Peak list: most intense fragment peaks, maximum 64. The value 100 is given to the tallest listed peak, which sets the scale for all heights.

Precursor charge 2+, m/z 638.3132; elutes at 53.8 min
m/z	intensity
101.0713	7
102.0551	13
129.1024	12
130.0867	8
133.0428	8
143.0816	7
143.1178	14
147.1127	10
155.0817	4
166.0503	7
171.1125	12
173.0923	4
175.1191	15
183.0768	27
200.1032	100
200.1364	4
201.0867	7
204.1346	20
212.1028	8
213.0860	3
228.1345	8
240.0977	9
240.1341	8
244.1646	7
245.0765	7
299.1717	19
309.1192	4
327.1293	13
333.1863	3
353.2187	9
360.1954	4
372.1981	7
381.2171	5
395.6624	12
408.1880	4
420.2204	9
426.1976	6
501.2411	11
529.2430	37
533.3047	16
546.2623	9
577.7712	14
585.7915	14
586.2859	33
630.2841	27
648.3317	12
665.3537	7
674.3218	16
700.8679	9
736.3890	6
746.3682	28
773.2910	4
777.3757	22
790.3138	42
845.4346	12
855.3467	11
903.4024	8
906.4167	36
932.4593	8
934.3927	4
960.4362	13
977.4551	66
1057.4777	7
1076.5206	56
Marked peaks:
| m/z | ion |
|---|---|
| 101.0713 | immonium Q |
| 102.0551 | immonium E |
| 143.1178 | int VA-CO |
| 171.1125 | int VA |
| 173.0923 | int AE-CO |
| 175.1191 | y1 |
| 183.0768 | b2-NH3 |
| 200.1032 | b2 |
| 201.0867 | int AE |
| 228.1345 | int QV |
| 245.0765 | int ED |
| 299.1717 | b3 |
| 333.1863 | y3 |
| 420.2204 | y4 |
| 533.3047 | y5 |
| 648.3317 | y6 |
| 777.3757 | y7 |
| 906.4167 | y8 |
| 960.4362 | y9-NH3 |
| 977.4551 | y9 |
| 1076.5206 | y10 |
Best match: AQVAEEDLSSAR
Confidence: 99%
Modifications: none
Chemical formula: C51H86N16O22
Protein: Centrosomal protein of 162 kDa (CEP162, A0A8V0XBL0)
Protein positions: 603-614
Protein's organism: Gallus gallus
Neutral mass: 1274.612 Da

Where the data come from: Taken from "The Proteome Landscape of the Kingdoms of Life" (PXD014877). Sample conditions: organism: Gallus gallus; fraction: high-pH fraction 7. The proteins underwent trypsin digestion. MS2 spectra: HCD, acquired on Q Exactive.